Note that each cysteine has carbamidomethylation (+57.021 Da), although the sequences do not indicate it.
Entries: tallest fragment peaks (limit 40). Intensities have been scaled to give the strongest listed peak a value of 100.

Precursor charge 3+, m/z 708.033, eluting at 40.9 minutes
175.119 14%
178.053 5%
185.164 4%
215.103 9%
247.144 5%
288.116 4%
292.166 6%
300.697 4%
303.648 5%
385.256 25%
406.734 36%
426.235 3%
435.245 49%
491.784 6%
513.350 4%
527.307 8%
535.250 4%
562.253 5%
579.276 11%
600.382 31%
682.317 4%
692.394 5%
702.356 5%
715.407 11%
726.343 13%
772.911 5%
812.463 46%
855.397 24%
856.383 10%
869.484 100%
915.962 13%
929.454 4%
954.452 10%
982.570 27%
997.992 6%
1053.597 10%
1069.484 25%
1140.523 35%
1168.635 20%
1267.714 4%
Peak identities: y1 at 175.12 | int. VD at 215.10 | b2 at 292.17 | y5++ at 300.70 | y3 at 385.26 | y7++ at 406.73 | y8-H2O++ at 426.24 | y8++ at 435.25 | y9++ at 491.78 | y4 at 513.35 | y10++ at 527.31 | b9++ at 535.25 | b5-NH3 at 562.25 | b5 at 579.28 | y5 at 600.38 | parent-NH3+++ at 702.36 | y6 at 715.41 | b6 at 726.34 | y7 at 812.46 | b7 at 855.40 | y8 at 869.48 | y17++ at 915.96 | b8 at 954.45 | y9 at 982.57 | y10 at 1053.60 | b9 at 1069.48 | b10 at 1140.52 | y11 at 1168.64 | y12 at 1267.71
Candidate: KYTDAFEVDALGPDSKPIR, probability 99%
Chemical formula: C95H148N24O31 | Monoisotopic mass: 2121.0742 Da | Explained intensity: 91% | Bonds covered: 14 of 18 | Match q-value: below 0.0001 | Source protein: Proline--tRNA ligase (proS, A0A9R0U7E2) | Residues: 433-451 | Taxon: Amycolatopsis mediterranei | Residues whose order the peaks leave open: K1-Y2, T3-A5, P17-I18

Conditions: Organism: Amycolatopsis mediterranei S699. Sample details: material: cells. The protease here was trypsin. Acquisition instrument: Q Exactive.